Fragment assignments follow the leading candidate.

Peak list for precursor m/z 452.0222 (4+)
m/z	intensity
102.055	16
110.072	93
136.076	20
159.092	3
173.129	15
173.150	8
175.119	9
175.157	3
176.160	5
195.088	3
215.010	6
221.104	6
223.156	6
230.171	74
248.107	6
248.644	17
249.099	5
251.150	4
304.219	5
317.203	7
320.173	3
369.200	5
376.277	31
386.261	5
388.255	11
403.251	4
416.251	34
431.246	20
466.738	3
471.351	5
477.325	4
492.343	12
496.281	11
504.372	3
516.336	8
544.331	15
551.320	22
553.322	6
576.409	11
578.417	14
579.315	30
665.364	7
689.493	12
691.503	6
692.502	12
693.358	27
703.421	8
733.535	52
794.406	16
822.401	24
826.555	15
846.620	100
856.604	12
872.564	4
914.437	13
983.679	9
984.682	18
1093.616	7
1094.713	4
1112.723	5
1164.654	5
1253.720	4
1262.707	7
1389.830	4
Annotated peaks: 102.055 imm E | 110.072 imm H | 136.076 imm Y | 159.092 imm W | 223.156 internal-HL-CO | 230.171 tag ion | 251.150 internal-HL | 376.277 y(1) | 388.255 a(1) | 416.251 b(1) | 471.351 internal-LK(tmt) | 492.343 y(4)++ | 551.320 a(2) | 579.315 b(2) | 665.364 a(3) | 693.358 b(3) | 733.535 y(2) | 794.406 a(4) | 822.401 b(4) | 846.620 y(3) | 983.679 y(4) | 1094.713 y(5)-H2O | 1112.723 y(5) | 1389.830 y(7)
First choice: (tmt)-WYNEHLK(tmt)K(tmt) (99%)
Calculated mass: 1804.0604 Da; Mass error: -0.4 ppm; Backbone bonds with an ion: 7 of 7; Species: Homo sapiens; Order not shown by the fragments: none

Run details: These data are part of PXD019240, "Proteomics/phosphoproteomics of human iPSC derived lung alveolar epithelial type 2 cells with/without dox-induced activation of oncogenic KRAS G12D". Sample organism: Homo sapiens. The sample: strain: iPSC line with NKX2-1 GFP and SFTPC tdTomato reporters; material: iPSC-derived alveolar epithelial type 2 cells; genotype: doxycycline-inducible KRAS G12D in AAVS1; extract: whole proteome; tmt mix: doxycycline vs vehicle. The peptides come from proteins digested with trypsin. Acquisition instrument: Q Exactive HF-X. Where isotope peaks gave a fragment's charge, it was converted to its singly charged m/z.